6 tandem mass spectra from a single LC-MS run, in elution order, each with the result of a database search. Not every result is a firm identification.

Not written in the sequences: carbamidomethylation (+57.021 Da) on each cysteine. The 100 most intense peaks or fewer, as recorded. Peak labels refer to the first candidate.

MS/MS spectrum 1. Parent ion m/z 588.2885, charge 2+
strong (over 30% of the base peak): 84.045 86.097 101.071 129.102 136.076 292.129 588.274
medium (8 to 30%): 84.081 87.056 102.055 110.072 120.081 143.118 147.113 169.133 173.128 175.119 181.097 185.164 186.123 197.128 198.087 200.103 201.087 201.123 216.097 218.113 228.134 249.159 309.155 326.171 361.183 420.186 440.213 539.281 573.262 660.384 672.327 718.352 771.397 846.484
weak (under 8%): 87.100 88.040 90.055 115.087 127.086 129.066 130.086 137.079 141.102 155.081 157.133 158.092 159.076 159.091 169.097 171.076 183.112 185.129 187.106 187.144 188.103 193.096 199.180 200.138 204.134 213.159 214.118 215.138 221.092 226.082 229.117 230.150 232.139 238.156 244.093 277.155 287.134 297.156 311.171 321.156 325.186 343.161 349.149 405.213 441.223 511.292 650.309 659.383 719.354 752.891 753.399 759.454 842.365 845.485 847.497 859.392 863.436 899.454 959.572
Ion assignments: 90.055 y1 | 218.113 y2 | 129.066 b2 | 292.129 b3 | 420.186 b4 | 859.392 b8 | 200.103 y2-H2O | 201.087 y2-NH3 | 842.365 b8-NH3 | 101.071 a2 | 325.186 internal QPV | 326.171 internal PVE | 343.161 internal VEN | 349.149 internal GYQ | 440.213 internal PVEN | 539.281 internal PVENV | 84.045 imm(E-H2O) | 87.056 imm(N) | 102.055 imm(E) | 136.076 imm(Y) | 137.079 imm(Y) M+1
Best candidate: AGYQPVENVQA
Match confidence: 99%
Mass error: +0.5 ppm | Order not shown by the fragments: A1-G2, P5-N8
Likely interfering peptide: YLQVVPDEGR (2+, m/z 588.31): 175.119 y1 | 232.139 y2 | 277.155 b2 | 361.183 y3 | 405.213 b3 | 573.262 y5 | 672.327 y6 | 771.397 y7 | 899.454 y8

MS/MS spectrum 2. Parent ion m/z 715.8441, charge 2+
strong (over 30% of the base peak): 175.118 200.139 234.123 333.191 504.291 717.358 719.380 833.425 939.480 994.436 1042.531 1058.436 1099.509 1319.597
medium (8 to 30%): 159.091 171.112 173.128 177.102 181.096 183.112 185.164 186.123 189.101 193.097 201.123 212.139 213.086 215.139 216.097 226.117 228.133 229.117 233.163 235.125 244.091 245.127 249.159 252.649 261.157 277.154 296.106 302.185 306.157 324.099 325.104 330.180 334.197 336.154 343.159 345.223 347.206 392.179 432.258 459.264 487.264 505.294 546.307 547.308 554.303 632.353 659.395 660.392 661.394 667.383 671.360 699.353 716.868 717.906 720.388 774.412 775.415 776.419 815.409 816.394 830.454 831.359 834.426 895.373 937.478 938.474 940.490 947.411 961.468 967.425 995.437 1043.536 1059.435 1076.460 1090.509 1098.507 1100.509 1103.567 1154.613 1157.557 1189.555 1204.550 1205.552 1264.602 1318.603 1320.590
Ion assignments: 333.191 y2 | 432.258 y3 | 546.307 y4 | 659.395 y5 | 774.412 y6 | 937.478 y7 | 171.112 b2 | 1098.507 b9 | 159.091 imm(W)
Best candidate: IGYCYDLNVWK
Match confidence: 90%
Mass error: +2.5 ppm | Order not shown by the fragments: I1-G2, Y3-C4, W10-K11

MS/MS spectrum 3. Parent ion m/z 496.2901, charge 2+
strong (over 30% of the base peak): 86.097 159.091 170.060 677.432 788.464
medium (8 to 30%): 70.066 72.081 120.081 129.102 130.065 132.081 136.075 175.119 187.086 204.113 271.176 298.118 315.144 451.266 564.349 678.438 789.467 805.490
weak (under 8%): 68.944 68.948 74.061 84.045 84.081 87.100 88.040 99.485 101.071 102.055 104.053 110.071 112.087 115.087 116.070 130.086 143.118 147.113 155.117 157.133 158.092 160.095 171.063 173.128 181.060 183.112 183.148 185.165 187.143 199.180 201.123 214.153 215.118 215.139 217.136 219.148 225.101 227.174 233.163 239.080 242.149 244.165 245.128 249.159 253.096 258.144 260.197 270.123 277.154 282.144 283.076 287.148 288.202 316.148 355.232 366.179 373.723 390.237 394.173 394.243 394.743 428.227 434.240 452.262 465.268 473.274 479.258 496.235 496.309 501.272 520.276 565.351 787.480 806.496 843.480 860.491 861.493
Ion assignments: 175.119 y1 | 288.202 y2 | 564.349 y4 | 677.432 y5 | 805.490 y6 | 315.144 b2 | 428.227 b3 | 158.092 y1-NH3 | 271.176 y2-NH3 | 788.464 y6-NH3 | 298.118 b2-NH3 | 287.148 a2 | 199.180 internal IL-CO | 214.153 internal QL-CO | 227.174 internal IL | 242.149 internal QL | 249.159 internal LY-CO | 277.154 internal LY | 390.237 internal LYI | 84.045 imm(Q-NH3) | 86.097 imm(L/I) | 101.071 imm(Q) | 112.087 imm(R-NH3) | 136.075 imm(Y) | 159.091 imm(W) | 87.100 imm(L/I) M+1 | 160.095 imm(W) M+1 | 316.148 b2 M+1 | 565.351 y4 M+1 | 678.438 y5 M+1 | 789.467 y6-NH3 M+1 | 806.496 y6 M+1
Best candidate: WQLYILR
Match confidence: 75%

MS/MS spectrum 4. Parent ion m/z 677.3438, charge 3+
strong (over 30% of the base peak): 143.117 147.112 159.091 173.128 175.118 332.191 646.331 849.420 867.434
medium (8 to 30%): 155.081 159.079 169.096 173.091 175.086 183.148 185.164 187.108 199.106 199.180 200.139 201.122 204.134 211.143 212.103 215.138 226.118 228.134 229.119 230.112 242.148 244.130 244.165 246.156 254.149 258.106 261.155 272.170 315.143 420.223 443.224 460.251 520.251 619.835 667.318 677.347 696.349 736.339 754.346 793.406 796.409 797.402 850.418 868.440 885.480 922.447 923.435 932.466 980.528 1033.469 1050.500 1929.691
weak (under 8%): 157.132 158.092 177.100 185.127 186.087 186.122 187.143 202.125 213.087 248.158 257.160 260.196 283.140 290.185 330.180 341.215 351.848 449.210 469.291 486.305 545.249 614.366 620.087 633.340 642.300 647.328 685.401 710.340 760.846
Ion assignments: 147.112 y1 | 261.155 y2 | 332.191 y3 | 460.251 y4 | 646.331 y5 | 793.406 y6 | 922.447 y7 | 1050.500 y8 | 169.096 b2 | 520.251 b5 | 667.318 b6 | 754.346 b7 | 867.434 b8 | 980.528 b9 | 244.130 y2-NH3 | 443.224 y4-NH3 | 1033.469 y8-NH3 | 796.409 y13-H2O^2 | 736.339 b7-H2O | 849.420 b8-H2O | 158.092 internal AN-CO | 173.128 internal SL-CO | 186.087 internal AN | 201.122 internal SL | 213.087 internal PD | 230.112 internal QE-CO | 242.148 internal IQ | 258.106 internal QE | 315.143 internal WQ | 449.210 internal PDHV | 159.091 imm(W) | 202.125 internal SL M+1 | 647.328 y5 M+1 | 850.418 b8-H2O M+1 | 868.440 b8 M+1
Best candidate: APDHVFSLIQEFWQANK
Match confidence: 99%
Mass error: +1.9 ppm | Order not shown by the fragments: A1-P2, D3-V5

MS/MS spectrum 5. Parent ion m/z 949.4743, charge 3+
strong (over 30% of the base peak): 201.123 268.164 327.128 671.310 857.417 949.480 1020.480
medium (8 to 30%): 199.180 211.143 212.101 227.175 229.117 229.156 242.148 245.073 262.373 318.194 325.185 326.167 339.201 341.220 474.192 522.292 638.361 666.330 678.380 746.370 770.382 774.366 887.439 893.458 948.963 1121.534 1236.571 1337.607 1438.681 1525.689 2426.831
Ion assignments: 671.310 y5 | 770.382 y6 | 857.417 y7 | 1020.480 y8 | 1121.534 y9 | 1236.571 y10 | 1337.607 y11 | 1525.689 y13 | 201.123 b2 | 949.480 prec^3 | 268.164 internal LPG | 339.201 internal PGIA
Best candidate: SLPGIALALDEGLASTTDTYSVFYGER
Match confidence: 90%
Mass error: -0.4 ppm | Order not shown by the fragments: S1-L2, P3-A14, S15-T16, F23-R27

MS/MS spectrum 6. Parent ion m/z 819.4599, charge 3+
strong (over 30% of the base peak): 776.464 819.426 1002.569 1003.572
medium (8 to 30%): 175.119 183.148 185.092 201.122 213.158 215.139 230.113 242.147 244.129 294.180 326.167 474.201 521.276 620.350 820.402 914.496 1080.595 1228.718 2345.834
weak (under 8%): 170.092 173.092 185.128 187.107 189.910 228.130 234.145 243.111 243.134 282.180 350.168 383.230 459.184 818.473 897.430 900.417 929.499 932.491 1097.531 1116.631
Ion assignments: 175.119 y1 | 521.276 y5 | 620.350 y6 | 1002.569 y10 | 474.201 b4 | 1097.531 b10-H2O | 383.230 internal PSVV | 1003.572 y10 M+1
Best candidate: NMDLQDIIATLILPSVVVFAAGR
Match confidence: 90%
Mass error: +2.8 ppm | Order not shown by the fragments: N1-L4, Q5-L13, P14-V17, F19-G22

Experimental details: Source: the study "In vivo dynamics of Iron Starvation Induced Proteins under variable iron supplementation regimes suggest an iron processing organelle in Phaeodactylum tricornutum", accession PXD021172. The biological source of the sample is Phaeodactylum tricornutum. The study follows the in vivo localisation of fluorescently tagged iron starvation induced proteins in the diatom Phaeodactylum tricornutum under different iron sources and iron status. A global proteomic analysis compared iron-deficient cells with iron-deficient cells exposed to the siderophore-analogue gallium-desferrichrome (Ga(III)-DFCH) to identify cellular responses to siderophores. The sample: material: cells. Digestion was done with trypsin. Measured on Q Exactive Plus.